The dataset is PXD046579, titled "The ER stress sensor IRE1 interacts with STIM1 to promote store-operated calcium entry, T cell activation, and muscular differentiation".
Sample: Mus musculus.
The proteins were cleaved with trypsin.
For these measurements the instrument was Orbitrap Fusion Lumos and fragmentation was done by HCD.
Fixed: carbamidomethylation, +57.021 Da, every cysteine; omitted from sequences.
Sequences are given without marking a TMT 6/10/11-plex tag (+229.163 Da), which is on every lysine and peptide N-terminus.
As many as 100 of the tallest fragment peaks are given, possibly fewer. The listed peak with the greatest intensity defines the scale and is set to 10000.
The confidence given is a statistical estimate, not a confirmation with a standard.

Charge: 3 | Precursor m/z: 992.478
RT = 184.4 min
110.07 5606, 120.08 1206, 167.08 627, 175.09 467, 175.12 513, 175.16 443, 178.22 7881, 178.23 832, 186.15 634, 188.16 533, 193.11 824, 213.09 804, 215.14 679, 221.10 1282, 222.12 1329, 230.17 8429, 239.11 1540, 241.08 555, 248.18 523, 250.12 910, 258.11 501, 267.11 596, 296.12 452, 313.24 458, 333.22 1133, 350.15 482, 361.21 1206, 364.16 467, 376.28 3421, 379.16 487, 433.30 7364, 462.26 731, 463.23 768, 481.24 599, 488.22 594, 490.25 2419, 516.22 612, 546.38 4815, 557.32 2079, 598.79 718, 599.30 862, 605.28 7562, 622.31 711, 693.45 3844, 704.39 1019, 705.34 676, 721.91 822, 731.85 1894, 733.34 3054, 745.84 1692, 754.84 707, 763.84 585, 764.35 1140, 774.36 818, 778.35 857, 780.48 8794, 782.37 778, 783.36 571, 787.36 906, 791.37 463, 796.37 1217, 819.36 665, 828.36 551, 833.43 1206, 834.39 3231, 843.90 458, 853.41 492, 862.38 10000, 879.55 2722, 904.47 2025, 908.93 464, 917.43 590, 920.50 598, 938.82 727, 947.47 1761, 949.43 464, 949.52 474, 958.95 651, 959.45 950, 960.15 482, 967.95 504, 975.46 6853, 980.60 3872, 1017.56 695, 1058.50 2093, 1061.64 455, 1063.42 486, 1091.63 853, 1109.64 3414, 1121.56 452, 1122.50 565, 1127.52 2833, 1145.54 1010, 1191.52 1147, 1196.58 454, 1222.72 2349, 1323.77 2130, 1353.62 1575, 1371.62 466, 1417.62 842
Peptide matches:
  MEDQELM[+15.9949]S[+79.9663]PEHTLETVSFLGK | 98%
PTMs: oxidation on M7 and phosphorylation on S8 | Theoretical neutral mass: 2974.4111 Da | Bond coverage: 17 of 20 | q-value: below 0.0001 | Protein match: Nestin (Nes, Q6P5H2) | Protein's organism: Mus musculus
Peak annotations:
- b5+, 862.38
- y5+, 780.48
- intact tag, 230.17
- b3+, 605.28
- y2+, 433.30
- b6+, 975.46
- imm. H, 110.07
- y3+, 546.38
- y7+, 980.60
- y4+, 693.45
- y1+, 376.28
- y8+, 1109.64
- a5+, 834.39
- b4+, 733.34
- y6+, 879.55
- b2+, 490.25
- y9+, 1222.72
- y10+, 1323.77
- b7-CH4SO+, 1058.50
- a6+, 947.47
- internal-HT, 239.11
- internal-HT-H2O, 221.10
- imm. F, 120.08
- b1+, 361.21
- b8-H3PO4+, 1191.52
- a1+, 333.22
- y8-H2O+, 1091.63
- b10-H3PO4+, 1417.62
- y11-H2O++, 721.91
- a2+, 462.26
- internal-TL, 215.14
- a4+, 705.34
- internal-EHTL, 481.24
- internal-EH, 267.11
- b7+, 1122.50
- b12-H3PO4++, 828.36
- internal-QE, 258.11
- internal-PEH, 364.16
- b14-H3PO4++, 949.43